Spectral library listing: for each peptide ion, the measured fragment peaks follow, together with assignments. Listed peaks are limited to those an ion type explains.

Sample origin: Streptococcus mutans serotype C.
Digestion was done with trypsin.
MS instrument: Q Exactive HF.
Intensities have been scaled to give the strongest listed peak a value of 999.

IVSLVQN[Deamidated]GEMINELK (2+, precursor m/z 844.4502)
129.102	50	y1-H2O
130.086	45	y1-NH3
147.113	86	y1
173.128	257	internal SL-CO
185.165	697	a2
187.107	57	internal VS
201.123	401	internal SL
213.159	699	b2
228.134	143	internal VQ
244.092	76	internal QN[Deamidated]
260.197	138	y2
272.196	22	a3
282.181	852	b3-H2O
300.191	921	b3
302.098	32	internal N[Deamidated]GE
341.217	39	internal LVQ
357.177	93	internal INE
371.227	37	y3-H2O
385.280	168	a4
389.238	64	y3
395.264	424	b4-H2O
399.260	177	internal VSLV
413.275	288	b4
428.250	42	internal SLVQ
430.157	25	internal QN[Deamidated]GE
433.139	64	internal N[Deamidated]GEM
484.348	40	a5
486.254	78	y4-NH3
488.217	30	internal EMIN
494.335	33	b5-H2O
503.282	431	y4
512.346	69	b5
579.777	111	y10-H2O²⁺
588.779	37	y10²⁺
616.367	215	y5
747.406	210	y6
876.449	73	y7
916.448	22	y8-NH3
933.470	487	y8
1031.470	107	y9-NH3
1048.496	999	y9
1158.546	238	y10-H2O
1159.530	959	y10-NH3
1176.555	421	y10
1257.616	29	y11-H2O
1258.591	37	y11-NH3
1275.624	412	y11
1388.702	72	y12
1457.723	25	y13-H2O
1458.730	38	y13-H2O+i
1475.740	245	y13
Probability correct: 0.99